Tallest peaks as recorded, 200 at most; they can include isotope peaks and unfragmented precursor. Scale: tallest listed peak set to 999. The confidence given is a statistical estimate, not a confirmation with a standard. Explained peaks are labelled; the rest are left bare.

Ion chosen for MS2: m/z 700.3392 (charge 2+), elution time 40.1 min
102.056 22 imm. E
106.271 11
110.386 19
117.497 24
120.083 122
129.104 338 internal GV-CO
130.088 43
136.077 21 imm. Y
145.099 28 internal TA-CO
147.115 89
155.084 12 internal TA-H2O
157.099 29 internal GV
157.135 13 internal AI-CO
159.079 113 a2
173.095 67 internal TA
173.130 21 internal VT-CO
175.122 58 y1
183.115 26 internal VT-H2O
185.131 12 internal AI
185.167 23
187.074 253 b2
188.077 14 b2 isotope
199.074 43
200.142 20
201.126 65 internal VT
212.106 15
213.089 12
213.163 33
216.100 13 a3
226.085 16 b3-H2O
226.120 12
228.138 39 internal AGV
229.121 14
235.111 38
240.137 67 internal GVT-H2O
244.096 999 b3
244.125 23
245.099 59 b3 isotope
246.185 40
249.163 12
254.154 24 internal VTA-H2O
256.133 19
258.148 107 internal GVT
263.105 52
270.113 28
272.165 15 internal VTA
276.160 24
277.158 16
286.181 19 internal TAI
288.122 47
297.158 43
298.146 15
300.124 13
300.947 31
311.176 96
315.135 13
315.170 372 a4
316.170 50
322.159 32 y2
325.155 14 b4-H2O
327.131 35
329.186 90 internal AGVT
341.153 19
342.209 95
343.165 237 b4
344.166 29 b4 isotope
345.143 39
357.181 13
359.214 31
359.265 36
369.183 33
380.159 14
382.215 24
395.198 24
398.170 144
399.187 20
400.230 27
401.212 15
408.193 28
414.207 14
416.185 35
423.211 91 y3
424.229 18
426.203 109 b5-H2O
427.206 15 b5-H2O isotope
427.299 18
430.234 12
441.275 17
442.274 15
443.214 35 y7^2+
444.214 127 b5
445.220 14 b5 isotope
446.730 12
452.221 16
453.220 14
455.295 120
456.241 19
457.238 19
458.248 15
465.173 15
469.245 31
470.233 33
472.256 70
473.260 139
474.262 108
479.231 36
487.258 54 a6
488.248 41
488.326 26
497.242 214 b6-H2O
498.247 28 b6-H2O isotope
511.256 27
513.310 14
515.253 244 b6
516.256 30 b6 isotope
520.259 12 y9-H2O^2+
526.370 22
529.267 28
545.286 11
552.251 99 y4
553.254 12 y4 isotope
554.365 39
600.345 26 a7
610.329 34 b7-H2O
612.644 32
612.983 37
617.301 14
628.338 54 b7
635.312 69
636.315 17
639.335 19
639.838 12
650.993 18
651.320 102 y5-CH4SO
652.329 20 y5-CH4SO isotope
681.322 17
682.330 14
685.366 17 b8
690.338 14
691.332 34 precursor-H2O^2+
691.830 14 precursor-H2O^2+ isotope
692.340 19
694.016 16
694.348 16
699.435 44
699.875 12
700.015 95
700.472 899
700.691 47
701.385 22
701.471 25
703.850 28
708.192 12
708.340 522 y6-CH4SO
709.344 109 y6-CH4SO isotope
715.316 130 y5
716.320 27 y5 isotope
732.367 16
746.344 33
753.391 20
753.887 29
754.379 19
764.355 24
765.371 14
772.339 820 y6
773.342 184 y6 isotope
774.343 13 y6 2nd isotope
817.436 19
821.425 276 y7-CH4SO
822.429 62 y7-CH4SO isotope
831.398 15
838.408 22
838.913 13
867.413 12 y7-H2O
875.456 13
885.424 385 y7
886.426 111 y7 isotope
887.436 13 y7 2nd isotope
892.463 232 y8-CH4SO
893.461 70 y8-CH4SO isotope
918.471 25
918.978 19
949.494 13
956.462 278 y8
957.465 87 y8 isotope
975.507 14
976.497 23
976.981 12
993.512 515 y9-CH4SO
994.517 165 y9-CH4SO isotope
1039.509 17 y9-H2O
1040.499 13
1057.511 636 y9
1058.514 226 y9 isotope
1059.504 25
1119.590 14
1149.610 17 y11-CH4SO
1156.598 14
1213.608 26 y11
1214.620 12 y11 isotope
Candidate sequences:
#1 DAGVTAIGYETM(+15.99)R (99%)
Calculated mass: 1398.6449 Da
Explained intensity: 68%
Precursor neutral mass: 1398.664 Da
Order not fixed by the main ion series: D1-A2

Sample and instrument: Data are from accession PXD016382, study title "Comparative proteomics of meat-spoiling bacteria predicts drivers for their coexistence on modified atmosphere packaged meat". The digestion used trypsin. Instrument used: Q Exactive HF-X. Fragmentation used: HCD.